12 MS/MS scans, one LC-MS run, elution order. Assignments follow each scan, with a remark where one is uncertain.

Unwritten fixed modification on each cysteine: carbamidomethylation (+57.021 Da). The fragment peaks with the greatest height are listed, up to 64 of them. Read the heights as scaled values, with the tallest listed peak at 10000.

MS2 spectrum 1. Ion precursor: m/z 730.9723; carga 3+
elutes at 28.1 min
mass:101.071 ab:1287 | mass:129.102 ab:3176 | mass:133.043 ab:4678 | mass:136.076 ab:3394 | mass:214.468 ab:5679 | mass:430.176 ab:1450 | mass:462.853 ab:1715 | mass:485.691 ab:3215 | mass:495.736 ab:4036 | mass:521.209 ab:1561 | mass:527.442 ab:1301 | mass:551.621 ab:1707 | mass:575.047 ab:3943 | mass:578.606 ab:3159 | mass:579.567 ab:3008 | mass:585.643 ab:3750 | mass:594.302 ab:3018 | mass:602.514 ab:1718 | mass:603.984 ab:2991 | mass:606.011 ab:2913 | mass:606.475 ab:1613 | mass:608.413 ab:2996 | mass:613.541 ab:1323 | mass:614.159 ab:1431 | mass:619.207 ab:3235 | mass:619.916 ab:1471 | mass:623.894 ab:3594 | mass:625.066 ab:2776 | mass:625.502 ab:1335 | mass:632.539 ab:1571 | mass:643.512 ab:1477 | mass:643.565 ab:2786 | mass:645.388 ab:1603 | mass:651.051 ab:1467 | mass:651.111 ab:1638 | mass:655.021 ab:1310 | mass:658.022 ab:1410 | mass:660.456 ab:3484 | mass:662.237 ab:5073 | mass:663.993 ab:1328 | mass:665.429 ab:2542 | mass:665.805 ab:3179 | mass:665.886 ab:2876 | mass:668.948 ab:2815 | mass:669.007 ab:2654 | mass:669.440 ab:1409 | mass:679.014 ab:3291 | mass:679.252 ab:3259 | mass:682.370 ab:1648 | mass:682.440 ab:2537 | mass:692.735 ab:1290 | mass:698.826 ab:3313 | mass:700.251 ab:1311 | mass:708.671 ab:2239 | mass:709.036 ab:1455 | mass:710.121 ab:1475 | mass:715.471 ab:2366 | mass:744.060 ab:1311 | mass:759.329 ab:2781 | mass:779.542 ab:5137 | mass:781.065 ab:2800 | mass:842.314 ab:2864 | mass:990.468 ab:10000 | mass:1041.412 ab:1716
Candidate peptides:
1. KENCM[+15.9949]YQACPTQDCNKK (confidence 90%)
Chemical formula: C86H139N27O32S4 | Measured neutral mass: 2189.895 Da
Labelled peaks: 990.468 y8+, 495.736 y8++, 679.252 b5+, 842.314 b6+, 485.691 b7++, 1041.412 b8+, 521.209 b8++, 129.102 y1-H2O+, 430.176 internal-ACPT, 101.071 immonium Q, 133.043 immonium C(cam), 136.076 immonium Y

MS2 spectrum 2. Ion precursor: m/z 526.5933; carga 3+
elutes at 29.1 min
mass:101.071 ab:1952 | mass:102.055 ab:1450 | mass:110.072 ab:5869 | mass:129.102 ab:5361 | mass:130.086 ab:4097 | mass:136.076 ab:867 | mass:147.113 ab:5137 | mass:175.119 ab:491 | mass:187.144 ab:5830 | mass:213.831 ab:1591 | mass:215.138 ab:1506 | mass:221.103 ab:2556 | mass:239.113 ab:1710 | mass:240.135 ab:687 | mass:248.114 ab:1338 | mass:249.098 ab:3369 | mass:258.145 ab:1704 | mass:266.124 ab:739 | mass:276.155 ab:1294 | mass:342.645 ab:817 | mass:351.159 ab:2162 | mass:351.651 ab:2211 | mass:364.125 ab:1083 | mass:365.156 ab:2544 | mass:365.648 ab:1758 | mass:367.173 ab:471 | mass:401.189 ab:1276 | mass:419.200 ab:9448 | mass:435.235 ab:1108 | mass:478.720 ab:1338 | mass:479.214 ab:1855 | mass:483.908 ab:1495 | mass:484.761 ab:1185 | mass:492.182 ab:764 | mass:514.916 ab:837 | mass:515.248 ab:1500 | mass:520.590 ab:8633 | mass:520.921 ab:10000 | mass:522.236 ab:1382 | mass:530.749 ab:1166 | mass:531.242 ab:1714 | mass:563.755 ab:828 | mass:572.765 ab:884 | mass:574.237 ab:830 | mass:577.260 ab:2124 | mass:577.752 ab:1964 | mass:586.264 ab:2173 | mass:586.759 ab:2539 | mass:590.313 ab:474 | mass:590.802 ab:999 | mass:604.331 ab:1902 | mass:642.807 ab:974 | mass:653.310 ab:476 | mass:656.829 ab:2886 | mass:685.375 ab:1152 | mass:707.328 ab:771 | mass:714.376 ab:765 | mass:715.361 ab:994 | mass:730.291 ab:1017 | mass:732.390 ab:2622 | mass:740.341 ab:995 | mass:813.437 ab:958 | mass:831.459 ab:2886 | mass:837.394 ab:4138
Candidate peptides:
1. QHDQTHVQSQLEK (confidence 99%)
Chemical formula: C65H104N22O24 | Measured neutral mass: 1576.758 Da
Labelled peaks: 147.113 y1+, 276.155 y2+, 604.331 y5+, 732.390 y6+, 831.459 y7+, 484.761 y8++, 656.829 y11++, 483.908 y12+++, 266.124 b2+, 531.242 b9++, 129.102 y1-H2O+, 130.086 y1-NH3+, 258.145 y2-H2O+, 714.376 y6-H2O+, 715.361 y6-NH3+, 590.313 y10-H2O++, 590.802 y10-NH3++, 248.114 b2-H2O+, 249.098 b2-NH3+, 364.125 b3-NH3+, 492.182 b4-NH3+, 730.291 b6-NH3+, 365.156 b6-H2O++, 365.648 b6-NH3++, 478.720 b8-H2O++, 479.214 b8-NH3++, 522.236 b9-H2O++, 586.264 b10-H2O++, 586.759 b10-NH3++, 642.807 b11-H2O++, 707.328 b12-H2O++, 101.071 a1+, 520.590 prec-H2O+++, 520.921 prec-NH3+++, 221.103 internal-TH-H2O, 239.113 internal-TH, 367.173 internal-QTH, 102.055 immonium E, 110.072 immonium H

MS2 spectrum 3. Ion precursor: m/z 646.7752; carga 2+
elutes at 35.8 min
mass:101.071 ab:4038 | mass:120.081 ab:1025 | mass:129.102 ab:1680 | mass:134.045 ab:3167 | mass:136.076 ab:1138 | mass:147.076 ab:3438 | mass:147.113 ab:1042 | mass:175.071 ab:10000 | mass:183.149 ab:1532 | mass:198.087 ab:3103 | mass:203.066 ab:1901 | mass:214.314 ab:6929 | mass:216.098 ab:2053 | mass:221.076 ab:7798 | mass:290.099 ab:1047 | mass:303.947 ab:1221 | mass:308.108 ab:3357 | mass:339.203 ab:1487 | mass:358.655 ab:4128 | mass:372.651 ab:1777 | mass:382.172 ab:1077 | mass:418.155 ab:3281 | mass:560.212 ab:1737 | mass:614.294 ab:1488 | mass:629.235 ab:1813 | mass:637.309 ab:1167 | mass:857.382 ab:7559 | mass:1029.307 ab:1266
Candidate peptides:
1. SPSQCSPIQSSD (confidence 90%)
Chemical formula: C50H81N15O23S | Measured neutral mass: 1291.536 Da
Labelled peaks: 134.045 y1+, 221.076 y2+, 308.108 y3+, 560.212 b5+, 857.382 b8+, 203.066 y2-H2O+, 290.099 y3-H2O+, 418.155 y4-H2O+, 382.172 b4-H2O+, 629.235 b6-H2O+, 147.076 internal-SS-CO, 175.071 internal-SS, 198.087 internal-SQ-H2O, 216.098 internal-SQ, 339.203 internal-PIQ, 101.071 immonium Q

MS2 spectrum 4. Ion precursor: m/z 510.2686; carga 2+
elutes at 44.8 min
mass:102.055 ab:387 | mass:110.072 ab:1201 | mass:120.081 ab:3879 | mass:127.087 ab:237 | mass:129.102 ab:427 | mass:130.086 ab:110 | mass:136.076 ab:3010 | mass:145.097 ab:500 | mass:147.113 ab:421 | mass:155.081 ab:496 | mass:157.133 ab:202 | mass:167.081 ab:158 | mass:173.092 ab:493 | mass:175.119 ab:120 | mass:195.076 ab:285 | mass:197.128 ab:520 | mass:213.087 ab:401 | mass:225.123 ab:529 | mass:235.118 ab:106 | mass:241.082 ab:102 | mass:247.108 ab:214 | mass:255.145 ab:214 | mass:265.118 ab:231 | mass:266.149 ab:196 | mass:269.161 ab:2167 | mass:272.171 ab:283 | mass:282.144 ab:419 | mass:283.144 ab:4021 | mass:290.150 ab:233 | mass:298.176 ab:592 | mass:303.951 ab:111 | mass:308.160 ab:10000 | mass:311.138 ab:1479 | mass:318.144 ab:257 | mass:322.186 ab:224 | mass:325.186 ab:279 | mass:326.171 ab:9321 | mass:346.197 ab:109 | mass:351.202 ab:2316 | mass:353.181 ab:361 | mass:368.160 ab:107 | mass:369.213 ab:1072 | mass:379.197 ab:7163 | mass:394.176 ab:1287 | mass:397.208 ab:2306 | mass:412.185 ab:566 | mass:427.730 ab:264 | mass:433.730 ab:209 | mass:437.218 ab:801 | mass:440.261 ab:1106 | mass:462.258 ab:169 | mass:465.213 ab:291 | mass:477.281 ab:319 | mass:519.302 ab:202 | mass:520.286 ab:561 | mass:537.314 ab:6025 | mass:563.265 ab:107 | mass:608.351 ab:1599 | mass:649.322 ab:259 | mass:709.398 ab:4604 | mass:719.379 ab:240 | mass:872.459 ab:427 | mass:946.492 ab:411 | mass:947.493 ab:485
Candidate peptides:
1. FYTAPPAPR (confidence 99%)
Chemical formula: C49H70N12O12 | Measured neutral mass: 1018.523 Da
Labelled peaks: 175.119 y1+, 272.171 y2+, 440.261 y4+, 537.314 y5+, 269.161 y5++, 608.351 y6+, 709.398 y7+, 872.459 y8+, 311.138 b2+, 412.185 b3+, 255.145 y2-NH3+, 520.286 y5-NH3+, 346.197 y7-H2O++, 427.730 y8-H2O++, 394.176 b3-H2O+, 465.213 b4-H2O+, 283.144 a2+, 145.097 internal-TA-CO, 155.081 internal-TA-H2O, 173.092 internal-TA, 247.108 internal-YT-H2O, 265.118 internal-YT, 266.149 internal-APP, 120.081 immonium F, 136.076 immonium Y

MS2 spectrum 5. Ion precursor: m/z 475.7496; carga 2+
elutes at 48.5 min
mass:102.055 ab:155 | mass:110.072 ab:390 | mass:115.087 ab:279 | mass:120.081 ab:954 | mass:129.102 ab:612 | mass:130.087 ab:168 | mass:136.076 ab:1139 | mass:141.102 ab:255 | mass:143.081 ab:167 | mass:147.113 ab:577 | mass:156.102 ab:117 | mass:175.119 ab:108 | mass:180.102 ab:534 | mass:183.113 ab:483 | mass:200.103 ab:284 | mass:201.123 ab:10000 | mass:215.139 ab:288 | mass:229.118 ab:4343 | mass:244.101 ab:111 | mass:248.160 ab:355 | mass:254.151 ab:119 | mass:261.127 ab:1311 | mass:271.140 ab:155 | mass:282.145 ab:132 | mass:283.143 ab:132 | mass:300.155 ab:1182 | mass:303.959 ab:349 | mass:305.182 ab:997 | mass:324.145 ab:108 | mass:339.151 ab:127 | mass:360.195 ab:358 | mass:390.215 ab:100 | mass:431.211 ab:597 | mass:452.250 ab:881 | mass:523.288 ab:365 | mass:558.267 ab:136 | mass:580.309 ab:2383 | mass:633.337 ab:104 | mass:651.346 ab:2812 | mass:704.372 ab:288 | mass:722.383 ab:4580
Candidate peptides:
1. DLAAGAFGTK (confidence 99%)
Chemical formula: C42H67N11O14 | Measured neutral mass: 949.485 Da
Labelled peaks: 147.113 y1+, 248.160 y2+, 305.182 y3+, 452.250 y4+, 523.288 y5+, 580.309 y6+, 651.346 y7+, 722.383 y8+, 229.118 b2+, 300.155 b3+, 129.102 y1-H2O+, 130.087 y1-NH3+, 633.337 y7-H2O+, 704.372 y8-H2O+, 282.145 b3-H2O+, 201.123 a2+, 115.087 internal-AA-CO, 143.081 internal-AA, 200.103 internal-AAG, 271.140 internal-AAGA, 120.081 immonium F

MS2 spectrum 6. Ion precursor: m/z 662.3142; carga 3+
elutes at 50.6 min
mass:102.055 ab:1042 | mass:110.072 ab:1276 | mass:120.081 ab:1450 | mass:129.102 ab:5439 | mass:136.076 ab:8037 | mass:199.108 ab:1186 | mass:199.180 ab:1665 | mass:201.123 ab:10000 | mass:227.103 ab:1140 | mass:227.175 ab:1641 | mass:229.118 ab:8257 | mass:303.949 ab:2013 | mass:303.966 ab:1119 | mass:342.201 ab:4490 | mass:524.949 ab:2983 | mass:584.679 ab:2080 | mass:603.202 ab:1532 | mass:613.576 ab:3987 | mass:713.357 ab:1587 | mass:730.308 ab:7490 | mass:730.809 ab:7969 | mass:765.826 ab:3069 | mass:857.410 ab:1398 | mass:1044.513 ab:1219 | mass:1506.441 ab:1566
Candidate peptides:
1. DIILAPESCEGSPSSAHSK (confidence 90%)
Chemical formula: C82H133N23O32S | Measured neutral mass: 1983.921 Da
Labelled peaks: 713.357 y7+, 857.410 y9+, 730.308 y14++, 765.826 y15++, 229.118 b2+, 342.201 b3+, 129.102 y1-H2O+, 201.123 a2+, 199.108 internal-PE-CO, 199.180 internal-II-CO, 227.103 internal-PE, 227.175 internal-II, 603.202 internal-PESCE, 102.055 immonium E, 110.072 immonium H, 730.809 y14++ iso1

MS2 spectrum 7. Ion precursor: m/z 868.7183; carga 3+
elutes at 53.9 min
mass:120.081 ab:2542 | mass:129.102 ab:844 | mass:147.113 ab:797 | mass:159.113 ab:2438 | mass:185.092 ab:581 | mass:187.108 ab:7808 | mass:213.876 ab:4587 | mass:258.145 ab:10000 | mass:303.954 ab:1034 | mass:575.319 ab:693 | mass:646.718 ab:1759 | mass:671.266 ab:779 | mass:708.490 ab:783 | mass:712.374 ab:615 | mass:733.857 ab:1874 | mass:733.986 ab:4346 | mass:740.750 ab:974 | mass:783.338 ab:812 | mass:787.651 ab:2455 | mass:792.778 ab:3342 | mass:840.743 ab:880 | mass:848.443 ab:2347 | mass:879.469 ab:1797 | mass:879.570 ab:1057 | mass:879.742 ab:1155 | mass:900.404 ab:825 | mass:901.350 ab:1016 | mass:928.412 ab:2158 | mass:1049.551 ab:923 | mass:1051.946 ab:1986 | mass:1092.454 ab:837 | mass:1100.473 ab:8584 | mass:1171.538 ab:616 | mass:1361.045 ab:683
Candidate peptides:
1. SVAFPSCGPCLEQSNEEHSNQVK (confidence 90%)
Chemical formula: C107H166N32O40S2 | Measured neutral mass: 2603.133 Da
Labelled peaks: 147.113 y1+, 575.319 y5+, 712.374 y6+, 1171.538 y10+, 928.412 y16++, 1051.946 y18++, 1100.473 y19++, 187.108 b2+, 258.145 b3+, 129.102 y1-H2O+, 159.113 a2+, 185.092 internal-PS, 120.081 immonium F

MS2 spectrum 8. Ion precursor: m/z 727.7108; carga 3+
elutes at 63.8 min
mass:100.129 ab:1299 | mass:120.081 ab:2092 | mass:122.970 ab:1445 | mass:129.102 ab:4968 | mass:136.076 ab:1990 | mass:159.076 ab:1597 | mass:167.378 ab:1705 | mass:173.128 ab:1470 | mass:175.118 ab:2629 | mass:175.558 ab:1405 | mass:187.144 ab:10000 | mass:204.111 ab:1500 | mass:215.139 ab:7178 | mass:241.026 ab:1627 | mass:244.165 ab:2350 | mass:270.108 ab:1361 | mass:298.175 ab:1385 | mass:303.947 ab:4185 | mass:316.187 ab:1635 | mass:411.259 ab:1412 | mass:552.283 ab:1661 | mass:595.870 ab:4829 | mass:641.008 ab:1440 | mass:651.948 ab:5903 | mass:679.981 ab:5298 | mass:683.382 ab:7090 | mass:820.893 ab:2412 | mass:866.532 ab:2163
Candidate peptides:
1. TLTLINVYCPHADPGKPER (confidence 90%)
Chemical formula: C96H153N27O29S | Measured neutral mass: 2180.111 Da
Labelled peaks: 175.118 y1+, 683.382 y6+, 552.283 y10++, 215.139 b2+, 316.187 b3+, 298.175 b3-H2O+, 411.259 b4-H2O+, 187.144 a2+, 270.108 internal-DPG, 136.076 immonium Y

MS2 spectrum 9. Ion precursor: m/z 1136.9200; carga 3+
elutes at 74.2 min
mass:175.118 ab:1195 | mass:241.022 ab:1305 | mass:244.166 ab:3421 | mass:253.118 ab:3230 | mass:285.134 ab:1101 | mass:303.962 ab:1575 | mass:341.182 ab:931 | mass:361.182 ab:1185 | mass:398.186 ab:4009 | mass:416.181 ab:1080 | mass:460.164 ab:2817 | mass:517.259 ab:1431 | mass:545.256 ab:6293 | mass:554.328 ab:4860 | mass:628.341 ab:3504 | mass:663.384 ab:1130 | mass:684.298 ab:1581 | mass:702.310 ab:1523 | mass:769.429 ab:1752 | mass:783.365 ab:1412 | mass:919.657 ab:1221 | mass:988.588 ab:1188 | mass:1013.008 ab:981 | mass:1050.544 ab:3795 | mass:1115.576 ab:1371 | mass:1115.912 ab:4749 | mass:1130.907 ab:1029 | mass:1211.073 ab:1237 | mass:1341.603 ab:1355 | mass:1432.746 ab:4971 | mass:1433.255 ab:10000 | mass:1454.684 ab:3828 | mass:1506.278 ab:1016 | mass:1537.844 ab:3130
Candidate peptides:
1. IM[+15.9949]HFPTWVDLKGEDSVPDTVHHVVVPVNPK (confidence 90%)
Chemical formula: C156H238N40O44S | Measured neutral mass: 3407.738 Da
Labelled peaks: 244.166 y2+, 554.328 y5+, 988.588 y9+, 663.384 y12++, 1537.844 y14+, 769.429 y14++, 1013.008 y19++, 1432.746 y26++, 1506.278 y27++, 398.186 b3+, 545.256 b4+, 1211.073 b21++, 341.182 y3-NH3+, 517.259 a4+, 1115.576 prec-CH4SO+++, 1130.907 prec-H2O+++, 285.134 internal-HF, 1115.912 prec-CH4SO+++ iso1, 1433.255 y26++ iso1

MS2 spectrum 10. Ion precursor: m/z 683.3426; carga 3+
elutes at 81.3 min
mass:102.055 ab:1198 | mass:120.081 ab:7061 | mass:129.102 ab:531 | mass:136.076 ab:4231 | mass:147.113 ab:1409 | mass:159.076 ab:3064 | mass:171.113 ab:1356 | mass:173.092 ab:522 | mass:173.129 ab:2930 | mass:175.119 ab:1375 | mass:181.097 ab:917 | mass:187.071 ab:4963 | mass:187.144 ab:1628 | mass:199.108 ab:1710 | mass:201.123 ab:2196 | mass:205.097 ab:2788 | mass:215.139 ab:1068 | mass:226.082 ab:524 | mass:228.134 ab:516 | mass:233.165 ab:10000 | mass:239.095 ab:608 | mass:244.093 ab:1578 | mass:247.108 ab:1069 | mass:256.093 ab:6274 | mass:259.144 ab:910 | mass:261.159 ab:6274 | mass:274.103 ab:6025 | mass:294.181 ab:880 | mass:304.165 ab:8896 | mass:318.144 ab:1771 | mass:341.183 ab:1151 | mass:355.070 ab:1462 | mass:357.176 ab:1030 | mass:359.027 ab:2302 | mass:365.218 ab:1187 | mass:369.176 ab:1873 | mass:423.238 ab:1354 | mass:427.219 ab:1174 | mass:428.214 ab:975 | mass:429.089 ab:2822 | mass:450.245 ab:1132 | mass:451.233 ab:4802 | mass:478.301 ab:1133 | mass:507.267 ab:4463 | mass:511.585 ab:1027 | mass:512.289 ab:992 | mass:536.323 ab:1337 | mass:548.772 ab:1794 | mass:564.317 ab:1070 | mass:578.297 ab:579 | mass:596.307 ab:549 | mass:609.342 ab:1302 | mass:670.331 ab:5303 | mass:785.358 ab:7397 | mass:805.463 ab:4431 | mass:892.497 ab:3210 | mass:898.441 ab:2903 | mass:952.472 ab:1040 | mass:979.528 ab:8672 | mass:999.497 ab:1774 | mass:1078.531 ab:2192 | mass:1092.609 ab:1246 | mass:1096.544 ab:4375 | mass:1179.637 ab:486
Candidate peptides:
1. FIYTALNEPTIDYGFQR (confidence 99%)
Chemical formula: C96H138N22O28 | Measured neutral mass: 2047.006 Da
Labelled peaks: 175.119 y1+, 450.245 y3+, 507.267 y4+, 670.331 y5+, 785.358 y6+, 898.441 y7+, 999.497 y8+, 1096.544 y9+, 548.772 y9++, 261.159 b2+, 596.307 b5+, 952.472 b8+, 1078.531 y9-H2O+, 578.297 b5-H2O+, 233.165 a2+, 357.176 internal-LNE, 427.219 internal-PTID, 428.214 internal-ALNE, 102.055 immonium E, 120.081 immonium F, 136.076 immonium Y

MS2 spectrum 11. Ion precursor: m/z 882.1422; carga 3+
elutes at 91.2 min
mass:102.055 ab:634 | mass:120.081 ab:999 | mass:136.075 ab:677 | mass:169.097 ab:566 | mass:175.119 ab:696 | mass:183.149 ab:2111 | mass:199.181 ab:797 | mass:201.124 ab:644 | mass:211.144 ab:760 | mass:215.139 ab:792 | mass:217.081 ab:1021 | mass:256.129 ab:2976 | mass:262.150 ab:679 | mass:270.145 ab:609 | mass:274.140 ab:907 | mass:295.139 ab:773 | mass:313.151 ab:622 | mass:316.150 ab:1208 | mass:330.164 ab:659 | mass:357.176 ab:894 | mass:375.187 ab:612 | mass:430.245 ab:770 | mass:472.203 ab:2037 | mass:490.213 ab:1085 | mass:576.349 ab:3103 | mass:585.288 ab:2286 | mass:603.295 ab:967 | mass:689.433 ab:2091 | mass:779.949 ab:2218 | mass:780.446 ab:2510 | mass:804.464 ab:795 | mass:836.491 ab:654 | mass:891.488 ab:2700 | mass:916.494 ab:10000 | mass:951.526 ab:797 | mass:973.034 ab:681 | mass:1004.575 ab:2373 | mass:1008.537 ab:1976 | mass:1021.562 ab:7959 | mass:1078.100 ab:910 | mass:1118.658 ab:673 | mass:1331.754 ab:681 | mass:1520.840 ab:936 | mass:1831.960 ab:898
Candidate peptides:
1. SSVTDLPLPSQSTDVIISDIPFGKK (confidence 99%)
Chemical formula: C118H194N28O40 | Measured neutral mass: 2643.405 Da
Labelled peaks: 576.349 y5+, 689.433 y6+, 804.464 y7+, 891.488 y8+, 1004.575 y9+, 1331.754 y12+, 1831.960 y17+, 916.494 y17++, 973.034 y18++, 1021.562 y19++, 1078.100 y20++, 274.140 b3+, 375.187 b4+, 490.213 b5+, 603.295 b6+, 256.129 b3-H2O+, 357.176 b4-H2O+, 472.203 b5-H2O+, 585.288 b6-H2O+, 183.149 internal-LP-CO, 201.124 internal-VT, 211.144 internal-LP, 217.081 internal-TD, 295.139 internal-PSQ-H2O, 313.151 internal-PSQ, 316.150 internal-VTD, 330.164 internal-TDL, 430.245 internal-PFGK, 120.081 immonium F

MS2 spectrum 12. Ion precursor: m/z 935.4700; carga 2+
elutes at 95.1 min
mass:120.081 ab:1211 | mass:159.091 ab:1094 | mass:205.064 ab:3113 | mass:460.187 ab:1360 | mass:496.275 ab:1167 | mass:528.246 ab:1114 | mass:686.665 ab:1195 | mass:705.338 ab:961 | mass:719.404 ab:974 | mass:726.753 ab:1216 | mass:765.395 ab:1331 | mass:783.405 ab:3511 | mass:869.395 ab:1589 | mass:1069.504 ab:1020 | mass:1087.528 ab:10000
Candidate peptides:
1. M[+15.9949]GSPAPLLPGDLLGGGSDSI (confidence 60%)
Measured neutral mass: 1868.925 Da
Labelled peaks: 705.338 y8+, 1087.528 y12+, 205.064 b2+, 460.187 b5+, 783.405 b8+, 1069.504 y12-H2O+, 719.404 b8-CH4SO+, 765.395 b8-H2O+, 496.275 internal-PGDLL

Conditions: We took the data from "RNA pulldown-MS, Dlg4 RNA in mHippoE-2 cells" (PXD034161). Source species: Mus musculus. The study seeks RNA-binding proteins that prefer m6A-modified RNA, using a biotinylated RNA bait from a known m6A site in the Dlg4 (PSD-95) mRNA 3'-UTR. Lysates of a mouse hippocampal cell line were pulled down with m6A-RNA, unmodified A-RNA or no RNA, and the eluates were compared by proteomics. The sample: strain: mHippoE-2; material: hippocampal cell line lysate; extract: RNA pulldown, streptavidin-agarose, biotin elution. Proteolysis: trypsin. Acquisition instrument: Q Exactive HF.